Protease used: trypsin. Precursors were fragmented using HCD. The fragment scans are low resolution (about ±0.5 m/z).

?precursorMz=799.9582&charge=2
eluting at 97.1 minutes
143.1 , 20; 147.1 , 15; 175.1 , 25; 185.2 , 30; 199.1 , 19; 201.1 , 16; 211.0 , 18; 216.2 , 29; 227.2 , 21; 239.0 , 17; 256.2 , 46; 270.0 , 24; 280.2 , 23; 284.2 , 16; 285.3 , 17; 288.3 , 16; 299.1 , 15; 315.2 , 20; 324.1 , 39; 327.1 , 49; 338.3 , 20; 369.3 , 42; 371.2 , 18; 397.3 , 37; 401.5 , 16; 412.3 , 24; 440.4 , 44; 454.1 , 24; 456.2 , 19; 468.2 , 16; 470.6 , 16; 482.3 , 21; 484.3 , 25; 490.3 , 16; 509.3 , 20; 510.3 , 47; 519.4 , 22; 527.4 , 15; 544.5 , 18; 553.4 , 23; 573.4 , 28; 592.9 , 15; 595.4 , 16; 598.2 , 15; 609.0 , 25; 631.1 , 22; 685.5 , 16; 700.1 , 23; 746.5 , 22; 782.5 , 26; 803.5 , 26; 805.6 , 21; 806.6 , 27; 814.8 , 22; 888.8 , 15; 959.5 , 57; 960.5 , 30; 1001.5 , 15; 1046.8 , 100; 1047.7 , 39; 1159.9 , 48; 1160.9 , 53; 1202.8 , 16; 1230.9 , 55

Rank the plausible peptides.
- AALLAISGVTEGDLIR | firm, 99%

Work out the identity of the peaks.
1046.8 -> y10; 959.5 -> y9; 1230.9 -> y12; 1159.9 -> y11; 256.2 -> b3; 440.4 -> b5; 369.3 -> b4; 1047.7 -> y10 isotope; 960.5 -> y9 isotope; 573.4 -> y5; 803.5 -> y7; 175.1 -> y1; 412.3 -> a5; 553.4 -> b6; 143.1 -> b2; 288.3 -> y2; 401.5 -> y3

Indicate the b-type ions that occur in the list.
b2, b3, b4, b5 and b6.

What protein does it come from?
DUF1517 domain-containing protein (DR_1616, Q9RTY3), residues 297 to 312.

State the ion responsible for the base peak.
Assignment for m/z 1046.8: y10, i.e. the last 10 residues (SGVTEGDLIR), charge 1+.

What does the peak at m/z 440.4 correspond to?
The peak at m/z 440.4 belongs to b5, i.e. the first 5 residues (AALLA), charge 1+.